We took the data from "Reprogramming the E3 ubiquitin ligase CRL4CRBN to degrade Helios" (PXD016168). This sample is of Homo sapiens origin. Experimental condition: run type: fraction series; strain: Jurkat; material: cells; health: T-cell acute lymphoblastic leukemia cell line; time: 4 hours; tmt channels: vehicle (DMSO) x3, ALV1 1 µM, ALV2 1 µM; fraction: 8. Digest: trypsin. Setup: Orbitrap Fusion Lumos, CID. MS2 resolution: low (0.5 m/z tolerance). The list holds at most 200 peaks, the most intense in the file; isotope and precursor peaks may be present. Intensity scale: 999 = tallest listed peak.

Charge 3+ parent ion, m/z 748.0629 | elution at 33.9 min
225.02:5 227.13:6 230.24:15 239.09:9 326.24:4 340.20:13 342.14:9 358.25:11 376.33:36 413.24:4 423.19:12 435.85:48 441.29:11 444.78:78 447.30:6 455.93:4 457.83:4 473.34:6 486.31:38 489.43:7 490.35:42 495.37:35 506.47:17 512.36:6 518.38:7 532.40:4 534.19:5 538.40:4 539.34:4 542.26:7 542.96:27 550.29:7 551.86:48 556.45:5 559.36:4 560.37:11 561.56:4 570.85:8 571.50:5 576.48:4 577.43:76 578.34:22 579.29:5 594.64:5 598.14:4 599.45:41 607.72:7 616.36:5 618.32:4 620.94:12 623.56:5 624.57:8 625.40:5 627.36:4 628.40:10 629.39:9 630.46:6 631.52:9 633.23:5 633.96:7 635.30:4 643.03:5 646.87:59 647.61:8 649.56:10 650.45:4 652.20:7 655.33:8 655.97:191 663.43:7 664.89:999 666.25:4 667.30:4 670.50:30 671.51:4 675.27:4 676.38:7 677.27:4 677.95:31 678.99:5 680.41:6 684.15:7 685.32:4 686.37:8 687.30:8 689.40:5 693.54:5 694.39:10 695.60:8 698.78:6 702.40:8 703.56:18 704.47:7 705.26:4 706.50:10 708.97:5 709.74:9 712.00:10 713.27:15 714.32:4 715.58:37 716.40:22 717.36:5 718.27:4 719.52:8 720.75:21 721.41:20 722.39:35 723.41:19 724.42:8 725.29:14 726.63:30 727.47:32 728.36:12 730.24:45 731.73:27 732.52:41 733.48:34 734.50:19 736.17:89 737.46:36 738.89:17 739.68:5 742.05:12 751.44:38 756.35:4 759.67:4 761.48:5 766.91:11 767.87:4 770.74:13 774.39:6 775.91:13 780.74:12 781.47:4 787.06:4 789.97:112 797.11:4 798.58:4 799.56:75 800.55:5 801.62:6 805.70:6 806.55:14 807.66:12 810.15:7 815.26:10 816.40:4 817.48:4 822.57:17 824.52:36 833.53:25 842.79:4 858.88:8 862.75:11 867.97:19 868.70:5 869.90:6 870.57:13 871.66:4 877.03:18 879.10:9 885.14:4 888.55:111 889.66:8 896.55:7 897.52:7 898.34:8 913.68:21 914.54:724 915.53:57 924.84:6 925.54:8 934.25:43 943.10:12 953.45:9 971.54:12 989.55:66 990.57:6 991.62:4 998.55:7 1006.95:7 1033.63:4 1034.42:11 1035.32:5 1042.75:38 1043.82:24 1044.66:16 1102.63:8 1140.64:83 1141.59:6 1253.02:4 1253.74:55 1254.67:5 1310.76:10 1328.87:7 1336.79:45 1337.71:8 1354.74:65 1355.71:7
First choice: [+229.1629]-QQIAEDPELTHSSSNK[+229.1629] (99%)
Molecular formula: C89[13C]8H158N24[15N]2O34 | Calculated monoisotopic mass: 2241.1643 Da | Cleavages seen: 13 of 15 | Source protein: Ras-related protein Rab-23 (RAB23, Q9ULC3) | Location: 175-190 | Species: Homo sapiens | Residues the ladder does not order: Q1-Q2, P7-E8
Labelled peaks: 376.33 -> y1; 444.78 -> y6++; 486.31 -> b2; 490.35 -> y2; 495.37 -> y7++; 551.86 -> y8++; 577.43 -> y3; 578.34 -> y3 iso1; 599.45 -> b3; 655.97 -> y10-H2O++; 664.89 -> y10++; 670.50 -> b4; 671.51 -> b4 iso1; 677.95 -> b10++; 722.39 -> y11++; 737.46 -> b11-H2O++; 751.44 -> y5; 789.97 -> b12++; 799.56 -> b5; 800.55 -> b5 iso1; 824.52 -> b13-H2O++; 833.53 -> b13++; 888.55 -> y6; 889.66 -> y6 iso1; 914.54 -> b6; 915.53 -> b6 iso1; 989.55 -> y7; 990.57 -> y7 iso1; 1140.64 -> b8; 1141.59 -> b8 iso1; 1253.74 -> b9; 1254.67 -> b9 iso1; 1336.79 -> b10-H2O; 1337.71 -> b10-H2O iso1; 1354.74 -> b10; 1355.71 -> b10 iso1